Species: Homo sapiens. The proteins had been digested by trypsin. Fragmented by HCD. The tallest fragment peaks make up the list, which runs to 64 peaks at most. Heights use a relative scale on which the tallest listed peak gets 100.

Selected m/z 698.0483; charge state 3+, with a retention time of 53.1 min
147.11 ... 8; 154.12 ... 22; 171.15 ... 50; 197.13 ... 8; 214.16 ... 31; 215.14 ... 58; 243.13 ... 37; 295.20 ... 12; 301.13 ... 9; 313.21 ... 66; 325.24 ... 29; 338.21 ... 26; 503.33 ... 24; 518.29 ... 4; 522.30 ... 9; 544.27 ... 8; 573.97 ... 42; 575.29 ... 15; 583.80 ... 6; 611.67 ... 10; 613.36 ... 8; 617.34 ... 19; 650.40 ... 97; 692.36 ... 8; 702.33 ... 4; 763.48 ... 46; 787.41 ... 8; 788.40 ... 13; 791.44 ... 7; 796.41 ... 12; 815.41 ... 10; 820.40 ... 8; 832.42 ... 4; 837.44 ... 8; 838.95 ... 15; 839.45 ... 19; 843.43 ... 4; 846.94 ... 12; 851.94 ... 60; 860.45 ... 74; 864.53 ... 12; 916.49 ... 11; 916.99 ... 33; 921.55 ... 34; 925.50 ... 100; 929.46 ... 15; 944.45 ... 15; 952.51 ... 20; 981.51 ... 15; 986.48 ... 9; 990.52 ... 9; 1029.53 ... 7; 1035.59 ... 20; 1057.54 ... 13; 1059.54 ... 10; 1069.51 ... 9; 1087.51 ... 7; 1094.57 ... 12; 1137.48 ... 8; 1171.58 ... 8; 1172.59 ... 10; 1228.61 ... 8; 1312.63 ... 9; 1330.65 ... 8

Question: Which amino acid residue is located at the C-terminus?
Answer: Lysine, i.e. K.

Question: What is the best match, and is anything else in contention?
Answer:
1) IEPMRETSLNGTIFTVRK (99%)

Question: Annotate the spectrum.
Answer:
147.11: y1
215.14: a2
243.13: b2
503.33: y4
617.34: y16+++
650.40: y5
763.48: y6
864.53: y7
916.49: y16-H2O++
916.99: y16-NH3++
921.55: y8
925.50: y16++
944.45: b8
981.51: y17-NH3++
1035.59: y9
1057.54: b9
1171.58: b10
1172.59: b10 isotope